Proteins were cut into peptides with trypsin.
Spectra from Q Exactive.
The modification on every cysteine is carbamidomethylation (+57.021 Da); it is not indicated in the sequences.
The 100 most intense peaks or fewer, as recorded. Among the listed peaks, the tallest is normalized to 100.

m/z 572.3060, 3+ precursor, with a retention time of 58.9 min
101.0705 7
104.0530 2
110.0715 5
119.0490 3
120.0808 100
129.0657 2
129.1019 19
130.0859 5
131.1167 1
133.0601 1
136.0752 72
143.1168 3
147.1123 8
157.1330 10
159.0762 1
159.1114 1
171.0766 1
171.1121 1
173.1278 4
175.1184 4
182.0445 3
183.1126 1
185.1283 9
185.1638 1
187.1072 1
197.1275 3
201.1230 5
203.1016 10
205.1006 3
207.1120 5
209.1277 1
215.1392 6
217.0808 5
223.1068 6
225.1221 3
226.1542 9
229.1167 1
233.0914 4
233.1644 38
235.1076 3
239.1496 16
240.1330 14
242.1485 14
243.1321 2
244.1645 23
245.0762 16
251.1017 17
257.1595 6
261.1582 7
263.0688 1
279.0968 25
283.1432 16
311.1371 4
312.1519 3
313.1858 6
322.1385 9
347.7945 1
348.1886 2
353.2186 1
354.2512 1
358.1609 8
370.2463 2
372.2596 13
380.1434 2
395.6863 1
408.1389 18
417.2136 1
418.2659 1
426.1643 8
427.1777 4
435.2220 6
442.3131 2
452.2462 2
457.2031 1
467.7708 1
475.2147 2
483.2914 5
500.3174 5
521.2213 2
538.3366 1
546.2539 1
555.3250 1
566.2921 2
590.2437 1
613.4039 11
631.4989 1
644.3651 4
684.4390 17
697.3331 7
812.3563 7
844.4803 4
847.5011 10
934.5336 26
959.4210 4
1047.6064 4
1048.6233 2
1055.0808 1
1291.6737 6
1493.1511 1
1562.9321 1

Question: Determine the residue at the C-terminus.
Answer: The residue is lysine (K).

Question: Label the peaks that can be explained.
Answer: 147.1123 [y1], 244.1645 [y2], 372.2596 [y3], 500.3174 [y4], 613.4039 [y5], 684.4390 [y6], 847.5011 [y7], 934.5336 [y8], 467.7708 [y8²⁺], 1291.6737 [y11], 261.1582 [b2], 129.1019 [y1-H2O], 130.0859 [y1-NH3], 226.1542 [y2-H2O], 354.2512 [y3-H2O], 483.2914 [y4-NH3], 242.1485 [y4-NH3²⁺], 233.1644 [a2], 157.1330 [int. AL-CO], 173.1278 [int. LS-CO], 183.1126 [int. LS-H2O], 185.1283 [int. AL], 201.1230 [int. LS], 207.1120 [int. YA-CO], 215.1392 [int. EL-CO], 217.0808 [int. DE-CO], 223.1068 [int. SY-CO], 225.1221 [int. EL-H2O], 233.0914 [int. SY-H2O], 235.1076 [int. YA], 243.1321 [int. EL], 245.0762 [int. DE], 251.1017 [int. SY], 257.1595 [int. QK], 279.0968 [int. YD], 283.1432 [int. FY-CO], 311.1371 [int. FY], 313.1858 [int. ALQ], 322.1385 [int. SYA], 348.1886 [int. YAL], 358.1609 [int. DEL], 370.2463 [int. LQK], 408.1389 [int. YDE], 426.1643 [int. FYD], 435.2220 [int. LSYA], 521.2213 [int. YDEL], 101.0705 [Imm-Q], 120.0808 [Imm-F], 136.0752 [Imm-Y]

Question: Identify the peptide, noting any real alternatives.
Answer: IFYDELSYALQKPK [secure, 99%]

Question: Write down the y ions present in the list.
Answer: y1, y2, y3, y4, y5, y6, y7, y8 and y11.

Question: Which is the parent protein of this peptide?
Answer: CarD-like/TRCF RNAP-interacting domain-containing protein (HMPREF9195_00426, A0AA87TFP3, Treponema medium), residues 137 to 150.